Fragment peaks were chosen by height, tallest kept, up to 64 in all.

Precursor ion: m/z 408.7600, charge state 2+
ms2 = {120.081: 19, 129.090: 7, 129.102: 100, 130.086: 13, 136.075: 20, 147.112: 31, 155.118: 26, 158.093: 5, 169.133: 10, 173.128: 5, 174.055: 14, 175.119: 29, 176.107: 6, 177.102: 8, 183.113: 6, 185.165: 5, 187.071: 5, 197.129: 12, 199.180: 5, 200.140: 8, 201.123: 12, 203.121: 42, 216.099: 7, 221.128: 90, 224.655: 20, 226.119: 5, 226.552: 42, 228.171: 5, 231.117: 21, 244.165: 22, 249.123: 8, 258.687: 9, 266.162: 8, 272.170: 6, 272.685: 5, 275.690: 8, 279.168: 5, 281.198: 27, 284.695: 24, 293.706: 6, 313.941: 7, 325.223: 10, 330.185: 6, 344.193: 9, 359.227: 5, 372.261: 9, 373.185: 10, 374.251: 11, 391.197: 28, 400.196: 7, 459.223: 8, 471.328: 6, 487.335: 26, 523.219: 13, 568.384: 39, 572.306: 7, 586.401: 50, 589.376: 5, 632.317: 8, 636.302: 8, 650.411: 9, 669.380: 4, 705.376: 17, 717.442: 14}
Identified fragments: y1 +R = 175.119 | y3 +AK = 374.251 | y4 +I = 487.335 | y5 +V = 586.401 | y5++ = 293.706 | y6 +M = 717.442 | y6++ = 359.227 | b2 +VM = 231.117 | b3 +V = 330.185 | y1-NH3 = 158.093 | a2 = 203.121
Hits:
1. VMVIAKR (almost certain)
Monoisotopic mass: 815.5051 Da | Explained intensity: 21% | Cleavages seen: 5 of 6 | Residues the ladder does not order: A5-K6

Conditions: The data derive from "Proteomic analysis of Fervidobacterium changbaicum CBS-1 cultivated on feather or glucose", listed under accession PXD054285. Origin (species): Fervidobacterium changbaicum. The digest was prepared with trypsin. Run on Orbitrap Exploris 480.